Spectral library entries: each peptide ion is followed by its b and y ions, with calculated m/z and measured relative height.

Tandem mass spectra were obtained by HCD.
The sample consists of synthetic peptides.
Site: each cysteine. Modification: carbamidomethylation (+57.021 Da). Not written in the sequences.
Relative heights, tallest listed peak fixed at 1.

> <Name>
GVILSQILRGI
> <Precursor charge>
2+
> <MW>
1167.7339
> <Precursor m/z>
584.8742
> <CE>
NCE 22
Product m/z  rel_int      assignment
132.10       0.03         y1+
157.10       0.11         b2+
189.12       0.27         y2+
270.18       0.93         b3+
345.22       0.58         y3+
350.23       0.01         y6++
383.27       0.41         b4+
393.75       0.02         y7++
450.29       0.16         y8++
458.31       0.41         y4+
470.30       0.18         b5+
490.82       0.61         b9++
506.83       0.53         y9++
519.33       0.14         b10++
556.36       0.02         y10++
571.39       0.27         y5+
598.36       0.19         b6+
699.45       0.31         y6+
711.44       0.27         b7+
786.48       1.00         y7+
824.52       0.21         b8+
899.57       0.56         y8+
980.63       0.24         b9+
1012.65      0.11         y9+
1037.65      0.10         b10+

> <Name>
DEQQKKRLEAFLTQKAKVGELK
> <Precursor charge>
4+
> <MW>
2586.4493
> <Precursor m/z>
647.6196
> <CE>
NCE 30
Product m/z  rel_int      assignment
147.11       0.64         y1+
245.08       0.19         b2+
260.20       1.00         y2+
337.22       0.04         y6++
372.73       0.11         y7++
373.14       0.11         b3+
436.78       0.20         y8++
446.26       0.18         y4+
457.25       0.11         b7++
500.81       0.07         y9++
501.19       0.05         b4+
513.79       0.04         b8++
545.33       0.35         y5+
551.33       0.10         y10++
578.31       0.24         b9++
611.03       0.10         y16+++
613.83       0.20         b10++
639.02       0.19         b16+++
653.73       0.22         y17+++
673.42       0.32         y6+
681.41       0.07         y12++
681.72       0.16         b17+++
687.36       0.44         b11++
696.43       0.23         y18+++
714.74       0.11         b18+++
716.93       0.11         y13++
733.75       0.10         b19+++
739.11       0.27         y19+++
743.90       0.54         b12++
744.46       0.65         y7+
757.38       0.06         b6+
776.76       1.00         b20+++
781.80       0.21         y20+++
794.43       0.37         b13++
814.46       0.43         b21+++
837.99       0.05         y15++
858.46       0.36         b14++
872.56       0.20         y8+
922.50       0.06         b15++
958.02       0.08         b16++
1000.61      0.05         y9+
1101.66      0.05         y10+

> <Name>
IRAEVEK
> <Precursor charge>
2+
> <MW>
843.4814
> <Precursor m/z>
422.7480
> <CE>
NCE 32
Product m/z  rel_int      assignment
147.11       0.86         y1+
276.16       0.07         y2+
375.22       0.08         y3+
470.27       1.00         b4+
569.34       0.93         b5+
698.38       1.00         b6+

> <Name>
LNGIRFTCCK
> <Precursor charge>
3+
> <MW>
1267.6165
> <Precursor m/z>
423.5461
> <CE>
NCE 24
Product m/z  rel_int      assignment
147.11       0.05         y1+
228.13       0.10         b2+
307.14       0.02         y2+
358.15       0.01         y5++
436.20       0.05         y6++
467.17       0.02         y3+
492.74       0.02         y7++
521.25       1.00         y8++
568.22       0.01         y4+
578.27       0.92         y9++